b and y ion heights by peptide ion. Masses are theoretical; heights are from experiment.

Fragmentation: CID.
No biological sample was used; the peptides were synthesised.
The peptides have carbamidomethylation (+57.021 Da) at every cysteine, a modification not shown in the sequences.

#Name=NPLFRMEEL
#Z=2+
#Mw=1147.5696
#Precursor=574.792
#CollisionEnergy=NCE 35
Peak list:
mz=212.103 | i=5 | ann=b2
mz=261.145 | i=5 | ann=y2
mz=314.682 | i=2 | ann=b5^2+
mz=325.187 | i=12 | ann=b3
mz=390.187 | i=4 | ann=y3
mz=444.723 | i=13 | ann=b7^2+
mz=469.244 | i=12 | ann=y7^2+
mz=472.255 | i=5 | ann=b4
mz=509.245 | i=100 | ann=b8^2+
mz=517.771 | i=33 | ann=y8^2+
mz=521.228 | i=5 | ann=y4
mz=628.357 | i=5 | ann=b5
mz=677.329 | i=14 | ann=y5
mz=759.397 | i=6 | ann=b6
mz=824.397 | i=34 | ann=y6
mz=888.440 | i=18 | ann=b7
mz=937.481 | i=10 | ann=y7
mz=1017.482 | i=9 | ann=b8
mz=1034.534 | i=1 | ann=y8
//

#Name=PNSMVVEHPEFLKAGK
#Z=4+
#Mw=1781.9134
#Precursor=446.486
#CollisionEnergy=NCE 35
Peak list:
mz=147.113 | i=1 | ann=y1
mz=202.137 | i=5 | ann=y4^2+
mz=204.134 | i=3 | ann=y2
mz=212.103 | i=17 | ann=b2
mz=258.679 | i=2 | ann=y5^2+
mz=275.171 | i=9 | ann=y3
mz=299.135 | i=7 | ann=b3
mz=332.213 | i=14 | ann=y6^2+
mz=342.863 | i=23 | ann=y9^3+
mz=385.877 | i=4 | ann=y10^3+
mz=396.734 | i=2 | ann=y7^2+
mz=403.266 | i=11 | ann=y4
mz=418.900 | i=25 | ann=y11^3+
mz=430.175 | i=25 | ann=b4
mz=451.922 | i=4 | ann=y12^3+
mz=496.237 | i=9 | ann=b9^2+
mz=503.590 | i=1 | ann=b13^3+
mz=513.790 | i=35 | ann=y9^2+
mz=516.350 | i=5 | ann=y5
mz=524.613 | i=21 | ann=y14^3+
mz=527.269 | i=11 | ann=b14^3+
mz=529.244 | i=18 | ann=b5
mz=546.277 | i=17 | ann=b15^3+
mz=560.758 | i=19 | ann=b10^2+
mz=562.628 | i=10 | ann=y15^3+
mz=578.311 | i=44 | ann=y10^2+
mz=628.312 | i=91 | ann=b6
mz=634.292 | i=12 | ann=b11^2+
mz=663.419 | i=12 | ann=y6
mz=677.380 | i=100 | ann=y12^2+
mz=690.834 | i=4 | ann=b12^2+
mz=742.900 | i=25 | ann=y13^2+
mz=757.355 | i=4 | ann=b7
mz=786.416 | i=3 | ann=y14^2+
mz=792.461 | i=5 | ann=y7
mz=889.514 | i=11 | ann=y8
//

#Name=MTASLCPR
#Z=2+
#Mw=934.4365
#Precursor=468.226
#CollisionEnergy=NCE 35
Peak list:
mz=175.119 | i=2 | ann=y1
mz=233.095 | i=36 | ann=b2
mz=272.172 | i=15 | ann=y2
mz=273.147 | i=2 | ann=y4^2+
mz=304.133 | i=5 | ann=b3
mz=316.663 | i=1 | ann=y5^2+
mz=352.181 | i=7 | ann=y6^2+
mz=391.165 | i=10 | ann=b4
mz=402.705 | i=10 | ann=y7^2+
mz=432.202 | i=39 | ann=y3
mz=504.249 | i=9 | ann=b5
mz=545.286 | i=24 | ann=y4
mz=632.318 | i=40 | ann=y5
mz=664.279 | i=5 | ann=b6
mz=703.356 | i=100 | ann=y6
mz=761.332 | i=6 | ann=b7
mz=804.403 | i=20 | ann=y7
//